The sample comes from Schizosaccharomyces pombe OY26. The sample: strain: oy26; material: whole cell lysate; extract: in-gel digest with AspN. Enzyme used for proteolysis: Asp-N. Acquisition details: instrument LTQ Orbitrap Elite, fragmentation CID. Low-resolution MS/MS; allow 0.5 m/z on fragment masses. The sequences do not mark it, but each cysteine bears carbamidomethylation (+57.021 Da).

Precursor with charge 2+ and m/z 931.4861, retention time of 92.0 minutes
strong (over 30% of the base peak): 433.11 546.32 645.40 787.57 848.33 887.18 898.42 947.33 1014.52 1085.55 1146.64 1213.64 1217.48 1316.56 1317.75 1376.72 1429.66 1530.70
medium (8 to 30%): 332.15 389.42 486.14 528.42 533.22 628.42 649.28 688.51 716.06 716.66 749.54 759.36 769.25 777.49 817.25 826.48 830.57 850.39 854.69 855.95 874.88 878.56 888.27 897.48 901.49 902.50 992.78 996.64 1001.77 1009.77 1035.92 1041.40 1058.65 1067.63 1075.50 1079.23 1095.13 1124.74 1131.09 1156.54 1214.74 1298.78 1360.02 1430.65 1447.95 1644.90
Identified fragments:
332.15: y3 +NKA
433.11: y4 +T
546.32: y5 +L
645.40: y6 +V
787.57: y8 +AA
1014.52: y10 +VQ
1085.55: y11 +A
1156.54: y12 +A
1213.64: y13 +G
1376.72: y14 +Y
1447.95: y15 +A
486.14: b5
649.28: b6 +Y
777.49: b8 +GA
848.33: b9 +A
947.33: b10 +V
1075.50: b11 +Q
1146.64: b12 +A
1217.48: b13 +A
1316.56: b14 +V
1429.66: b15 +L
1530.70: b16 +T
1644.90: b17 +N
887.18: b18^2 +K
897.48: y9-H2O
1067.63: y11-H2O
759.36: b8-H2O
1214.74: y13 isotope
1317.75: b14 isotope
1430.65: b15 isotope
Candidates, best first:
- DEAVAYGAAVQAAVLTNKA - 0.99
PTMs: none
Calculated monoisotopic mass: 1860.9581 Da
Error: -0.3 ppm
Intensity explained: 73%
Bonds covered: 15 of 18
Protein match: Ribosome-associated molecular chaperone sks2 (sks2, Q10284)
Species: Schizosaccharomyces pombe
Measured neutral mass: 1860.958 Da